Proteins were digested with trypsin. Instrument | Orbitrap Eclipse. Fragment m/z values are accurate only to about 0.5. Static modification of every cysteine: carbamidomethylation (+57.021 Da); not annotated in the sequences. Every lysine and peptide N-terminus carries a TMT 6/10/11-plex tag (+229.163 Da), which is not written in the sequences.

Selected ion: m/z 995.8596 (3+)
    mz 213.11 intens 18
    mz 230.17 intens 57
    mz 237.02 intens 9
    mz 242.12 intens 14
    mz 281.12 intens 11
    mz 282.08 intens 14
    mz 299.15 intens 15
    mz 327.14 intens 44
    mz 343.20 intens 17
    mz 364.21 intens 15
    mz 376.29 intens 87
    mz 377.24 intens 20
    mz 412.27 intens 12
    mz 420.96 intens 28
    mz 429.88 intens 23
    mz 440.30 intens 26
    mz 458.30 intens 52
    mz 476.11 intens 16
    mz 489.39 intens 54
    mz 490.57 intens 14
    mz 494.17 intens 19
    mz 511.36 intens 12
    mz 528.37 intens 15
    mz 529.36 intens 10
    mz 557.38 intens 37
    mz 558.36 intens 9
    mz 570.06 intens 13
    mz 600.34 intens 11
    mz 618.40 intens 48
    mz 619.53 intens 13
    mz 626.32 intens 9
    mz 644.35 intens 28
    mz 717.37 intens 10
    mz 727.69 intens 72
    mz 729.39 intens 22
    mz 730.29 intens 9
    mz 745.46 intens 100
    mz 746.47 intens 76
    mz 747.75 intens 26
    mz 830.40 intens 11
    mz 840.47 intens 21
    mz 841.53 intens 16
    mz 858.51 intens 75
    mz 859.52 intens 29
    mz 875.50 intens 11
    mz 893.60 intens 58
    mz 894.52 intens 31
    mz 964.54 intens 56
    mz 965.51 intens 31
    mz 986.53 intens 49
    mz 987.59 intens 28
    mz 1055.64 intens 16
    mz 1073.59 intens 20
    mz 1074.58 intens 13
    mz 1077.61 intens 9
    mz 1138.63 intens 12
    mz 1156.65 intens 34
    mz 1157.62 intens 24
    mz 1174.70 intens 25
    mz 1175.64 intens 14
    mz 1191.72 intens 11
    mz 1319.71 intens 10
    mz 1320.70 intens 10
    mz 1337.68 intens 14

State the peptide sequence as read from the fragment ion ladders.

Precursor m/z 995.8596 at 3+ works out to 2984.557 Da neutral mass.

Reading the y ions from the C-terminus, with water plus a proton (19.018) as the start:
y1 376.29: +357.27 = K(+229.16)
y2 489.39: +113.10 = L/I
y3 618.40: +129.01 = E
y4 746.47: +128.07 = Q
y5 893.60: +147.13 = F
y6 964.54: +70.94 = A
y7 1077.61: +113.07 = L/I
y8 1191.72: +114.11 = N
Last y ion to MH+: 1793.84 = an unassigned stretch

Beginning at a proton (1.007), read the b ions from the N-terminus:
b1 343.20: +342.19 = L/I with the terminal +229.16
b2 458.30: +115.10 = D
b3 557.38: +99.08 = V
b4 644.35: +86.97 = S
b5 745.46: +101.11 = T
b6 858.51: +113.05 = L/I
b7 986.53: +128.02 = Q
b8 1073.59: +87.06 = S
b9 1174.70: +101.11 = T
b10 1337.68: +162.98 = Y

b 1337.68 plus y 1191.72 differs from the neutral mass plus two protons by 457.17 = an unassigned stretch

Reading, N- to C-terminus: LDVSTLQSTY[457.17]NLAFQELK (unresolved stretches are given as masses). L is written for L/I.

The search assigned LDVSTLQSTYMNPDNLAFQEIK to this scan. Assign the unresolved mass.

MNPD accounts for the 457.17 gap (calc. 457.163).
Total: 2984.557 Da calculated, 2984.557 Da from the precursor.

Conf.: 0.99
Matched peaks:
m/z 745.46: b5
m/z 376.29: y1
m/z 746.47: y4
m/z 858.51: b6
m/z 893.60: y5
m/z 964.54: y6
m/z 489.39: y2
m/z 458.30: b2
m/z 986.53: b7
m/z 618.40: y3
m/z 557.38: b3
m/z 1156.65: b9-H2O
m/z 965.51: y6+i
m/z 894.52: y5+i
m/z 859.52: b6+i
m/z 644.35: b4
m/z 987.59: b7+i
m/z 440.30: b2-H2O
m/z 1174.70: b9
m/z 840.47: b13(2+) or b6-H2O
m/z 1073.59: b8
m/z 377.24: y1+i
m/z 343.20: b1
m/z 1055.64: b8-H2O or y16-H2O(2+)
m/z 1175.64: b9+i
m/z 1337.68: b10
m/z 490.57: y2+i
m/z 1074.58: b8+i
m/z 619.53: y3+i
m/z 875.50: y5-H2O
m/z 1191.72: y8
m/z 1319.71: b10-H2O
m/z 1077.61: y7
m/z 626.32: b4-H2O
m/z 558.36: b3+i